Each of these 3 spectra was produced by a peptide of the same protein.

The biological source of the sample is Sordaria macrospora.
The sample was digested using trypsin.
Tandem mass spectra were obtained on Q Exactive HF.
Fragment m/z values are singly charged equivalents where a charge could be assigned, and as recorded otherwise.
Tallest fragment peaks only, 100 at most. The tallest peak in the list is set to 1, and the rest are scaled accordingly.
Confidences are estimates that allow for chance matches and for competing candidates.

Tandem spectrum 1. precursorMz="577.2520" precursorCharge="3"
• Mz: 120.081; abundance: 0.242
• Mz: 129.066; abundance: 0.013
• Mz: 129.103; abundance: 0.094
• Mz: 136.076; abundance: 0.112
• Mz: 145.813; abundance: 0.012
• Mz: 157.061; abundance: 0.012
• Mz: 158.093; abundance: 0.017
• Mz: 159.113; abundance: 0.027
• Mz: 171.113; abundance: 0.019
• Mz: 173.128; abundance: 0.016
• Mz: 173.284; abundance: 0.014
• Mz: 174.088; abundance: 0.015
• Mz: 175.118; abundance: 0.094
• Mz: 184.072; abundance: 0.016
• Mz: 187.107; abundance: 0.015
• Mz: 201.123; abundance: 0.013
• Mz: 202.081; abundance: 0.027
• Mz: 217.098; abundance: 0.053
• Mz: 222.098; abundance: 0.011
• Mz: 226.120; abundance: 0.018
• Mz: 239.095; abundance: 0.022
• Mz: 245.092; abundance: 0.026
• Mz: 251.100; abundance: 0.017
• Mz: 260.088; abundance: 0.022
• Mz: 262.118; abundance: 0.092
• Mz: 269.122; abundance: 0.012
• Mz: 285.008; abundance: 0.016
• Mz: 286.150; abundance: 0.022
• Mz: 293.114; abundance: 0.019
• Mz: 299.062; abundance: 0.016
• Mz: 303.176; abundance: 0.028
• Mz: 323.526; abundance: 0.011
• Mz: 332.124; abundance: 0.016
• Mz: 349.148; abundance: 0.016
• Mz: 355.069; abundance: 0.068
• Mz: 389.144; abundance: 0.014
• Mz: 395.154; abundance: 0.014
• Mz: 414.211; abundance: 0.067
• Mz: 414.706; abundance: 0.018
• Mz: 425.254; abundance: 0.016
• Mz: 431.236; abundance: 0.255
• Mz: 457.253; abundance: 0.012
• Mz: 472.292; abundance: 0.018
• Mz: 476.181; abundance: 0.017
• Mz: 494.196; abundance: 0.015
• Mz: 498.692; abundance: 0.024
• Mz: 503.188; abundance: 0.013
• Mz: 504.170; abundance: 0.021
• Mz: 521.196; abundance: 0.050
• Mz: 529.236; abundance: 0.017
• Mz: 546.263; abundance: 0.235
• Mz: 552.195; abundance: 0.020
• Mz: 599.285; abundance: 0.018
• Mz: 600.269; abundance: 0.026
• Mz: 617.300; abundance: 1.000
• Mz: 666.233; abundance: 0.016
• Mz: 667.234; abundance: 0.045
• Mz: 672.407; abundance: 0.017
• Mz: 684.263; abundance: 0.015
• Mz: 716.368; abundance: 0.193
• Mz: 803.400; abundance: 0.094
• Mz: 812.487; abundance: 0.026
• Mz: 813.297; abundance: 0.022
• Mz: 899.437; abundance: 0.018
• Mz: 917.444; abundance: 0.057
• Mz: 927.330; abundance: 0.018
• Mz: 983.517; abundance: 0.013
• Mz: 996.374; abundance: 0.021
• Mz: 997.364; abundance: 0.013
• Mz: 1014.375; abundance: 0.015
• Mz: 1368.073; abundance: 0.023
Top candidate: FNSGDYENSVADQQR
Confidence in the match: near certain
Identified fragments:
imm F: 120.08
imm Y: 136.08
y1-NH3: 158.09
SV-CO internal: 159.11
VA internal: 171.11
NS-CO internal: 174.09
y1: 175.12
NS-H2O internal: 184.07
SV internal: 187.11
NS internal: 202.08
b2-NH3: 245.09
SGD internal: 260.09
b2: 262.12
y2-NH3: 286.15
YE internal: 293.11
y2: 303.18
b3-NH3: 332.12
b3: 349.15
b4-NH3: 389.14
y3-NH3: 414.21
y3: 431.24
b5-H2O: 503.19
b5-NH3: 504.17
b5: 521.20
y4-NH3: 529.24
y4: 546.26
y5-H2O: 599.29
y5-NH3: 600.27
y5: 617.30
b6-NH3: 667.23
b6: 684.26
y6: 716.37
y7: 803.40
b7: 813.30
y8-H2O: 899.44
y8: 917.44
b9-H2O: 996.37
b9-NH3: 997.36
b9: 1014.38

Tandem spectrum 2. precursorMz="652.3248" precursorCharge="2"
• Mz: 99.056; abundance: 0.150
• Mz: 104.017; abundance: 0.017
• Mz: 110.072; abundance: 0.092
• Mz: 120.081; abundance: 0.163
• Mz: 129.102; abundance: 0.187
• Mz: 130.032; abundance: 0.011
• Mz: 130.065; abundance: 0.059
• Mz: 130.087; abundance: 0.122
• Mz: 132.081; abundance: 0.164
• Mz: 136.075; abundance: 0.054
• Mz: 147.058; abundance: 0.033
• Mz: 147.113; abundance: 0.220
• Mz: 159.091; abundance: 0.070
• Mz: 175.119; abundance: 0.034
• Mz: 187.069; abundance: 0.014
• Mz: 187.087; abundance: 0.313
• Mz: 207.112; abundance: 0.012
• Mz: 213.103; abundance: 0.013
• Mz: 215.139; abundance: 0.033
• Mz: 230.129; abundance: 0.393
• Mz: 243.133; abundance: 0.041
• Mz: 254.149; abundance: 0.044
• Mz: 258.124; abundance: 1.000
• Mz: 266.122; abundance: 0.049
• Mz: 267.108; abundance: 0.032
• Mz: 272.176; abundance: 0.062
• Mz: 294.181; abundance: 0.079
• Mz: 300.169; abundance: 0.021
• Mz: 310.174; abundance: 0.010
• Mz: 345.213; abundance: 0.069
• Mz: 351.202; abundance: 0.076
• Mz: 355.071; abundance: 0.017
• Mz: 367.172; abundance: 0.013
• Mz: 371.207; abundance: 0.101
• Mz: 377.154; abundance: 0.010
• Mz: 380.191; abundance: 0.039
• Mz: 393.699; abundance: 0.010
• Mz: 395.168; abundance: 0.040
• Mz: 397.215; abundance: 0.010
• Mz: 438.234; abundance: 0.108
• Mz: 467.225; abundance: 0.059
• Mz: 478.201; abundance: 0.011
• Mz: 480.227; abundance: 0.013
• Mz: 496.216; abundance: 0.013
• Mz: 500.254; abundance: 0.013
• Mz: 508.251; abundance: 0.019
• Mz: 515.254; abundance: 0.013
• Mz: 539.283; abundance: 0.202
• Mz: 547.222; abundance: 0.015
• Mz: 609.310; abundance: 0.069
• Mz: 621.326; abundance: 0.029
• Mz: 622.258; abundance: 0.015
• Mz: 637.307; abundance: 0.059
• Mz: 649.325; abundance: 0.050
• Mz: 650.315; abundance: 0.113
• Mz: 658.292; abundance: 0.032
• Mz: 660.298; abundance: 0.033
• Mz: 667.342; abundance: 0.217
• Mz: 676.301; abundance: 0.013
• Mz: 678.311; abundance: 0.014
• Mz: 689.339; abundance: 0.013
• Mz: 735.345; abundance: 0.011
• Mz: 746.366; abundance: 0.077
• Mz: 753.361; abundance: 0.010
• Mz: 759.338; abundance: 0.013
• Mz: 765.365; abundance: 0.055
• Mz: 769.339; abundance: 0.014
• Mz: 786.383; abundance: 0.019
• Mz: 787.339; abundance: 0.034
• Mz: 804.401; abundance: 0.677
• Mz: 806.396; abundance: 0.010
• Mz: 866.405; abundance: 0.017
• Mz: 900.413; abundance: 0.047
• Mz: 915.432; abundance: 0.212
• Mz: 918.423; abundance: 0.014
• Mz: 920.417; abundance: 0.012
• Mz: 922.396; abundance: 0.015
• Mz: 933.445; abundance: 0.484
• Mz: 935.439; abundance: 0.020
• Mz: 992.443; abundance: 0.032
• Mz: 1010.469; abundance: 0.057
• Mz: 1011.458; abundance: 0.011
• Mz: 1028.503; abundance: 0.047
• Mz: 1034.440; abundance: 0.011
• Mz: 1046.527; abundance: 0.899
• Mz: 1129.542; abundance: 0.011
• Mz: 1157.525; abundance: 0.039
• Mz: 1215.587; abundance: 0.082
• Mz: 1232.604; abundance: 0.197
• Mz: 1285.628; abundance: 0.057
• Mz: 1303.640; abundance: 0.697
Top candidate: AWLEHQTSGFK
Confidence in the match: near certain
Identified fragments:
imm H: 110.07
imm F: 120.08
y1-H2O: 129.10
y1-NH3: 130.09
y1: 147.11
imm W: 159.09
LE-CO internal: 215.14
a2: 230.13
LE internal: 243.13
b2: 258.12
HQ internal: 266.12
EH internal: 267.11
WL-CO internal: 272.18
y2: 294.18
WL internal: 300.17
y3: 351.20
HQT internal: 367.17
b3: 371.21
EHQ-H2O internal: 377.15
LEH internal: 380.19
y7-H2O++: 393.70
EHQ internal: 395.17
y4: 438.23
y8++: 467.23
EHQT internal: 496.22
b4: 500.25
LEHQ internal: 508.25
y9-NH3++: 515.25
y5: 539.28
a5: 609.31
b5: 637.31
y6-H2O: 649.33
y6-NH3: 650.32
y6: 667.34
b6: 765.37
y7-H2O: 786.38
y7: 804.40
y8-H2O: 915.43
y8: 933.45
b8-H2O: 935.44
b9: 1010.47
y9: 1046.53
a10: 1129.54
b10: 1157.53
y10-NH3: 1215.59
y10: 1232.60
precursor: 1303.64

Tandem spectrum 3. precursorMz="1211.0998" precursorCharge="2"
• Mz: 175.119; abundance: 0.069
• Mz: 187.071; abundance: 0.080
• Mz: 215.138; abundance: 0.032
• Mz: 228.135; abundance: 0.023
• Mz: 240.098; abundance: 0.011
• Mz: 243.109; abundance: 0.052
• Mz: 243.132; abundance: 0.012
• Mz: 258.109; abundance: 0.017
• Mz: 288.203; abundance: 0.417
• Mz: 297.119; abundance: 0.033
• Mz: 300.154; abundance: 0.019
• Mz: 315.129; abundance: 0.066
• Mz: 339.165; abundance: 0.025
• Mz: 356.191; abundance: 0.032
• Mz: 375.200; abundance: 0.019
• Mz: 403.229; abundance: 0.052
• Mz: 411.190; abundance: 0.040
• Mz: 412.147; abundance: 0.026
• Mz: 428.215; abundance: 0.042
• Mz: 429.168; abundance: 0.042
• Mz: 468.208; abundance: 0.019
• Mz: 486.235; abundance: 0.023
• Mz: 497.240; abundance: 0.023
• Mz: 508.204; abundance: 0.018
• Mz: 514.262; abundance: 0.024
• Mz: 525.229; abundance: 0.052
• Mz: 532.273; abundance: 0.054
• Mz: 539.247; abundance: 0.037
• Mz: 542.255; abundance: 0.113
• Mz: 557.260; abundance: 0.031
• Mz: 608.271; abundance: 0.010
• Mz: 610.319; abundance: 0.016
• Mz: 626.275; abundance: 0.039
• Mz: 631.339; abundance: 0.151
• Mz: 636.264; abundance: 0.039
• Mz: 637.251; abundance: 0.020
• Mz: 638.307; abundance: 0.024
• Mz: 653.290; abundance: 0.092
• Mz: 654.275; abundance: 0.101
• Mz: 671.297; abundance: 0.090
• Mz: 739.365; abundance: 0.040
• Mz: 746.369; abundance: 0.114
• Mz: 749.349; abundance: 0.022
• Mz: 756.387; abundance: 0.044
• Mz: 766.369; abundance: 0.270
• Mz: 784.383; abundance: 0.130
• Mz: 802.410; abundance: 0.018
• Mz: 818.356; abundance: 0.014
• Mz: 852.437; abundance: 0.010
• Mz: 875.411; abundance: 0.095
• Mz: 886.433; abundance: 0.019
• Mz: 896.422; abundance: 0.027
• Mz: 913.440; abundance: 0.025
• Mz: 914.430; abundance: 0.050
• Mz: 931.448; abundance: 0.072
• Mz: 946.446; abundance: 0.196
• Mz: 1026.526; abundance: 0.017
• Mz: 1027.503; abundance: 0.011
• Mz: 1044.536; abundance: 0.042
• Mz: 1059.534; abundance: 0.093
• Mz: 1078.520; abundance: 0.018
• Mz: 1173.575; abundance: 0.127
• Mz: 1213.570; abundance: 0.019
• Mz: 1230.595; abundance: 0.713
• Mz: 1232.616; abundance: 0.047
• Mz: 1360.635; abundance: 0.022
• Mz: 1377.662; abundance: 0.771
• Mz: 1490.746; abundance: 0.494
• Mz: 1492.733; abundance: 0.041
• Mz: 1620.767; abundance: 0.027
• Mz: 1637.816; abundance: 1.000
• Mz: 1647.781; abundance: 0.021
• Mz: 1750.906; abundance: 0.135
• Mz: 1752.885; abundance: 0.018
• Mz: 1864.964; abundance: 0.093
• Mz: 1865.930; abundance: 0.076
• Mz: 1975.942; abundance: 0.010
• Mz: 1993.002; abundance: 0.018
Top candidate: EIGEQNIFLFGNLAEDVEDIR
Confidence in the match: near certain
Identified fragments:
y1: 175.12
GE internal: 187.07
a2: 215.14
NI internal: 228.14
EQ-H2O internal: 240.10
QN internal: 243.11
b2: 243.13
EQ internal: 258.11
y2: 288.20
GEQ-H2O internal: 297.12
b3: 300.15
GEQ internal: 315.13
QNI internal: 356.19
NIF internal: 375.20
y3: 403.23
b4-H2O: 411.19
IGEQ internal: 428.22
y4-H2O: 514.26
y4: 532.27
b5-H2O: 539.25
b5: 557.26
y5: 631.34
b6-H2O: 653.29
b6-NH3: 654.28
b6: 671.30
y6: 746.37
a7: 756.39
b7-H2O: 766.37
b7: 784.38
y7: 875.41
b8-H2O: 913.44
b8-NH3: 914.43
b8: 931.45
y8: 946.45
b9-H2O: 1026.53
b9-NH3: 1027.50
b9: 1044.54
y9: 1059.53
y10: 1173.58
y11-NH3: 1213.57
y11: 1230.60
y12-NH3: 1360.64
y12: 1377.66
y13: 1490.75
y14: 1637.82
y15: 1750.91
y17: 1993.00

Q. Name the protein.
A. Alpha-1,4 glucan phosphorylase (SMACR_09126, A0A8S8ZGG3).

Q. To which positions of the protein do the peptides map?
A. AWLEHQTSGFK (65-75), FNSGDYENSVADQQR (315-329), EIGEQNIFLFGNLAEDVEDIR (757-777).

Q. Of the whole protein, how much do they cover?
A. Coverage by residue: 47 of 887 (5%).